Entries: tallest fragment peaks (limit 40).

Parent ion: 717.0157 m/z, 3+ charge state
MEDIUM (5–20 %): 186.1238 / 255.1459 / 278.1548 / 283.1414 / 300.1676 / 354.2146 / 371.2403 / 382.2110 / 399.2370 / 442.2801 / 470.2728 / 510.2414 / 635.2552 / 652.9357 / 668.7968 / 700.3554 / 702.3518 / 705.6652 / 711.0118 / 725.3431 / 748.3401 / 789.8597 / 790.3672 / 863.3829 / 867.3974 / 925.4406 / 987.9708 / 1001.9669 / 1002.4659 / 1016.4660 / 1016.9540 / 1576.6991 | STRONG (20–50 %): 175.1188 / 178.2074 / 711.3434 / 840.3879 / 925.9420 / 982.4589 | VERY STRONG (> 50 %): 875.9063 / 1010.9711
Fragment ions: y1 (175.1188), b2 (186.1238), b3-NH3 (283.1414), b3 (300.1676), a4 (371.2403), b4-NH3 (382.2110), b4 (399.2370), a5 (442.2801), b5 (470.2728), y8^2 (510.2414), y5 (635.2552), y11^2 (668.7968), b7 (700.3554), parent-H2O^3 (711.0118), parent-NH3^3 (711.3434), y12^2 (725.3431), y6 (748.3401), y13^2 (789.8597), y14^2 (840.3879), y15-NH3^2 (867.3974), y15^2 (875.9063), y16^2 (925.4406), y16^2 M+1 (925.9420), y17^2 (982.4589), b18^2 (987.9708), y18-H2O^2 (1001.9669), y18-NH3^2 (1002.4659), y18^2 (1010.9711)
Leading candidate: KGNVATEISTERDLGQC(+57.02)DR (prob. 0.99)
PTMs: carbamidomethylation on C17 | Elemental formula: C85H145N29O34S | Matched intensity: 84% | Backbone bonds with an ion: 12 of 18 | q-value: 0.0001 | Order not fixed by the main ion series: S9-E11, R12-D13, G15-D18

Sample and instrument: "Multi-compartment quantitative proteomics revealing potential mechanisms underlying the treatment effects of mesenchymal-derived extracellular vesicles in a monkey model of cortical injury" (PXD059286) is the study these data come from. Taxon: Macaca mulatta. Recorded for this sample: material: depleted plasma; health: cortical injury of primary motor cortex; time: 14 days after injury (before second infusion). The sample was digested using trypsin. The measurements used Orbitrap Fusion Lumos as the mass spectrometer and HCD for fragmentation.